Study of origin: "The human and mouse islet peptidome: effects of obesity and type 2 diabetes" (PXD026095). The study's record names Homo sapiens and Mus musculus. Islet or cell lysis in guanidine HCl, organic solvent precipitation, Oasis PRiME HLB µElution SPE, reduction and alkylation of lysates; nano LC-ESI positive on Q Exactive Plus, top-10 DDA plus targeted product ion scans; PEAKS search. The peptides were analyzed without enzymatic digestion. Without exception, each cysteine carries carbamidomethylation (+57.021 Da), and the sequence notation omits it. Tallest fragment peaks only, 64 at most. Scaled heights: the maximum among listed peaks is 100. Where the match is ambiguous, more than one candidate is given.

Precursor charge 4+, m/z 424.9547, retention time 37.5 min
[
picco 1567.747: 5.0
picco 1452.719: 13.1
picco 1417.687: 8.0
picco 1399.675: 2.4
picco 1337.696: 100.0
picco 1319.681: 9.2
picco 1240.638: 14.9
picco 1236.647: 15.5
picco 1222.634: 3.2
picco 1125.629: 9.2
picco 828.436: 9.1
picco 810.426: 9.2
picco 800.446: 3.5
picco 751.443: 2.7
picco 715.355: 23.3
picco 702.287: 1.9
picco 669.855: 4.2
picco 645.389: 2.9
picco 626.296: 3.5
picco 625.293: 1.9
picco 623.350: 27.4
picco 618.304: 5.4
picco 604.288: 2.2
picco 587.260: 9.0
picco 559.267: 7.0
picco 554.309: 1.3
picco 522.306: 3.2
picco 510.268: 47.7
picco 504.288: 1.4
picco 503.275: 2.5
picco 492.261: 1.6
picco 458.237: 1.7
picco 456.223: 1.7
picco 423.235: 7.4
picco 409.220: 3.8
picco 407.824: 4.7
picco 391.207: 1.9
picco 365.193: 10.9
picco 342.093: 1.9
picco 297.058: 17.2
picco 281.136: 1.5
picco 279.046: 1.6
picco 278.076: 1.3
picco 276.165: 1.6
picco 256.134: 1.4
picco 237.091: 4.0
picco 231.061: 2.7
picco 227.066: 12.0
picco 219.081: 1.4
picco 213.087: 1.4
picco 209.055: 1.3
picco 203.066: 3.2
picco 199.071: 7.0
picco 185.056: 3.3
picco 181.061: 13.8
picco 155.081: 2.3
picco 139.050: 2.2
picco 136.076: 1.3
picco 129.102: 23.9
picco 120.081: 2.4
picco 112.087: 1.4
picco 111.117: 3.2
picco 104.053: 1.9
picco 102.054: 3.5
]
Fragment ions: 276.165 y2+ +RT, 423.235 y3+ +F, 510.268 y4+ +S, 623.350 y5+ +L, 751.443 y6+ +K, 1125.629 y9+ +RSM, 1240.638 y10+ +D, 1337.696 y11+ +P, 1452.719 y12+ +D, 1567.747 y13+ +D, 492.261 y4-H2O+, 554.309 y9-H2O++, 1222.634 y10-H2O+, 1319.681 y11-H2O+, 227.066 b2-H2O+, 342.093 b3-H2O+, 102.054 a1+, 203.066 int(DD-CO), 213.087 int(DP), 219.081 int(SM), 231.061 int(DD), 391.207 int(SFR), 503.275 int(RSMK), 504.288 int(LSFR), 587.260 int(PDRSM), 715.355 int(PDRSMK), 104.053 imm(M), 112.087 imm(R-NH3), 120.081 imm(F)
Best hit: EDDPDRSMKLSFRT, probability 0.99
Elemental formula: C70H113N21O26S; Error: +0.6 ppm; Intensity explained: 63%; Protein: Chromogranin-A (Chga, P26339); Location: 377-390; Measured neutral mass: 1695.790 Da